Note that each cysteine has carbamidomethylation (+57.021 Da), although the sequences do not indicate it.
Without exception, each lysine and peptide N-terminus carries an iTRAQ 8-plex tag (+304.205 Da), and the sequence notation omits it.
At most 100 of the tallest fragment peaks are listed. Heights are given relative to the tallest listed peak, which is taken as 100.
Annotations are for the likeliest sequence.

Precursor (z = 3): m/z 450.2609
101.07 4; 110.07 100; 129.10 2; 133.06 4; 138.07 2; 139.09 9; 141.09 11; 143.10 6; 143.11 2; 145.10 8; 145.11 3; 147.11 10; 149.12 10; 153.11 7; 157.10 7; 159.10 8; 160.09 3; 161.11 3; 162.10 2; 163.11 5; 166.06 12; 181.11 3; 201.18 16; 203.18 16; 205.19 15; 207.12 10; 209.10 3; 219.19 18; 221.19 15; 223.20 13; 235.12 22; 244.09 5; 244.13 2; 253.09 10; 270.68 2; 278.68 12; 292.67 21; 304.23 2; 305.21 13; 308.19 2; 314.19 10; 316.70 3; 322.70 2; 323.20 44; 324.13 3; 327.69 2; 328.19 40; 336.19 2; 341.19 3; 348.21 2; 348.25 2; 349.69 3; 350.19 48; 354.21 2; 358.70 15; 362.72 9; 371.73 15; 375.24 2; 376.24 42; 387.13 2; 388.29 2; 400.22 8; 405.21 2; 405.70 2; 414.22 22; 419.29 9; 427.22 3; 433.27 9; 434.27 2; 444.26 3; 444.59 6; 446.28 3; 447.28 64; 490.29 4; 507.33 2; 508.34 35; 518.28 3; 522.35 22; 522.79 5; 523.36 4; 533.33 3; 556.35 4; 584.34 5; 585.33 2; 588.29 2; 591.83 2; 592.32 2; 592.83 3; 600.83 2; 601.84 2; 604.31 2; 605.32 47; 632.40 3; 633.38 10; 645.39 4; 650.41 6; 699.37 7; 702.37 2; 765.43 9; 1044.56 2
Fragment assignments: 522.35 -> y2 +AK, 650.41 -> y3 +Q, 765.43 -> y4 +D, 376.24 -> b1 +A, 447.28 -> b2 +A, 584.34 -> b3 +H, 292.67 -> b3++, 699.37 -> b4 +D, 350.19 -> b4++, 414.22 -> b5++ +Q, 632.40 -> y3-H2O, 633.38 -> y3-NH3, 405.21 -> b5-H2O++, 405.70 -> b5-NH3++, 348.25 -> a1, 419.29 -> a2, 556.35 -> a3, 444.26 -> prec-H2O+++, 444.59 -> prec-NH3+++, 101.07 -> Q immonium, 110.07 -> H immonium, 305.21 -> tag ion
Hits: {"AAHDQAK": 0.95}
Modified residues: only the fixed ones; Chemical formula: C44[13C]14H97N17[15N]2O17; Backbone bonds with an ion: 5 of 6; Taxon: Penaeus vannamei; Residues whose order the peaks leave open: A6-K7

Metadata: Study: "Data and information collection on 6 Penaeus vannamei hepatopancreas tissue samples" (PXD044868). Sample organism: Penaeus vannamei. The sample: material: hepatopancreas; treatment: white spot syndrome virus infection; time: 12 h post infection. The protease used was trypsin. The spectra were recorded on Q Exactive HF.